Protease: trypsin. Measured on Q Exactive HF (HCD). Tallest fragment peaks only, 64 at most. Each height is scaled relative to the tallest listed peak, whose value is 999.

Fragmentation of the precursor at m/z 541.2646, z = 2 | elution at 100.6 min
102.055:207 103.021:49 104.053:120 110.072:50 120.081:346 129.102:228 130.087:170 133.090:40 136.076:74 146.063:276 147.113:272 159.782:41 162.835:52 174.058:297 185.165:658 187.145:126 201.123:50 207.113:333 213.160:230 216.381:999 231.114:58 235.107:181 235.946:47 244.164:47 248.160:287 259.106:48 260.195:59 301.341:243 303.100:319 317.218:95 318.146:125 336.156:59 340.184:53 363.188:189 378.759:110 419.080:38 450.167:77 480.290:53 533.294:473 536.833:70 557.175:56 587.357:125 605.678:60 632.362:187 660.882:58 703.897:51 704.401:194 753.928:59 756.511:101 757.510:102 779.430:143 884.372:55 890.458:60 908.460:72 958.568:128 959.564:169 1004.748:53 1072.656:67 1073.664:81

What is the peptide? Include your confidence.
[+42.0106]-MEFVLSADK
Chance of being right: 0.99

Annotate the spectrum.
102.055 Imm-E, 104.053 Imm-M, 120.081 Imm-F, 129.102 y1-H2O, 130.087 y1-NH3, 146.063 a1, 147.113 y1, 174.058 b1, 303.100 b2, 450.167 b3, 533.294 y5, 632.362 y6, 779.430 y7, 890.458 y8-H2O, 908.460 y8

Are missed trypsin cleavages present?
Missed sites: 0.

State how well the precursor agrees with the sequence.
The m/z calculates to 541.2654, so the error is -1.4 ppm.

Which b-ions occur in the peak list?
b1, b2 and b3.

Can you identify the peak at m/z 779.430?
The ion at m/z 779.430 is y7, corresponding to the last 7 residues (FVLSADK), charge 1+.